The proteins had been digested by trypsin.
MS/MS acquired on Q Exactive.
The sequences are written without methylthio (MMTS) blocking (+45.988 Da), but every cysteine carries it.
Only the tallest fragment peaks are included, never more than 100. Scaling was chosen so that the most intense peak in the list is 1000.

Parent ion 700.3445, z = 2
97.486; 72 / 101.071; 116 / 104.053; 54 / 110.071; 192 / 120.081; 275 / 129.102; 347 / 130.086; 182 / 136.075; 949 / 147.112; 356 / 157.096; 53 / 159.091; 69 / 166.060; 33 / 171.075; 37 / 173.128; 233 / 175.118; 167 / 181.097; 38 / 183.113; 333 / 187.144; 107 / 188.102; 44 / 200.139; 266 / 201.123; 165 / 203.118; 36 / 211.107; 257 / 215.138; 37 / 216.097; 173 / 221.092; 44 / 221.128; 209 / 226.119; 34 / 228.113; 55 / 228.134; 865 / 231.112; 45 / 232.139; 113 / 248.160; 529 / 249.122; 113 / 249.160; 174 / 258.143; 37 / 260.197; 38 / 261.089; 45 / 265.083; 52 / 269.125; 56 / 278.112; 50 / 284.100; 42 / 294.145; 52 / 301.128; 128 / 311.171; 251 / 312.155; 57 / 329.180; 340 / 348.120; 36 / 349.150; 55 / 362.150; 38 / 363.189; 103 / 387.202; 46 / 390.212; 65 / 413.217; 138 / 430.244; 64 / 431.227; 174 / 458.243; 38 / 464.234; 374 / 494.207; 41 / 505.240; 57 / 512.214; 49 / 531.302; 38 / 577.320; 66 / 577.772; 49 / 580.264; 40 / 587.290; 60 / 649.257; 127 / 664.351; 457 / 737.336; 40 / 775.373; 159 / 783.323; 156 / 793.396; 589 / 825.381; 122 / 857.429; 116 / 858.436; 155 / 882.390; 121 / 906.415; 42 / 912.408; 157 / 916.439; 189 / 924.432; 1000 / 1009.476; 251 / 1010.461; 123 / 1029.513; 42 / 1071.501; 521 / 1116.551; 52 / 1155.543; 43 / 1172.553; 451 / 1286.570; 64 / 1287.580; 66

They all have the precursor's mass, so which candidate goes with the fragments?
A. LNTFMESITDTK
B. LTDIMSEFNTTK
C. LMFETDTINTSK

LNTFMESITDTK (A). b and y ions matched: 12 for A, 4 for B and 3 for C.

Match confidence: near certain, 99%
Assigned peaks: 104.053 (immonium M), 120.081 (immonium F), 129.102 (y1-18), 130.086 (y1-17), 147.112 (y1), 173.128 (internal-SI-28), 183.113 (internal-SI-18), 187.144 (internal-IT-28), 188.102 (internal-NT-28), 200.139 (a2), 201.123 (internal-SI), 211.107 (b2-17), 215.138 (internal-IT), 216.097 (internal-NT), 221.128 (internal-TF-28), 228.134 (b2), 231.112 (internal-TF-18), 248.160 (y2), 249.122 (internal-TF), 261.089 (internal-ME), 311.171 (b3-18), 312.155 (b3-17), 329.180 (b3), 348.120 (internal-MES), 363.189 (y3), 458.243 (b4-18), 464.234 (y4), 494.207 (internal-NTFM), 577.320 (y5), 577.772 (y10-18^2), 664.351 (y6), 775.373 (y7-18), 793.396 (y7), 906.415 (y8-18), 924.432 (y8), 1071.501 (y9), 1172.553 (y10)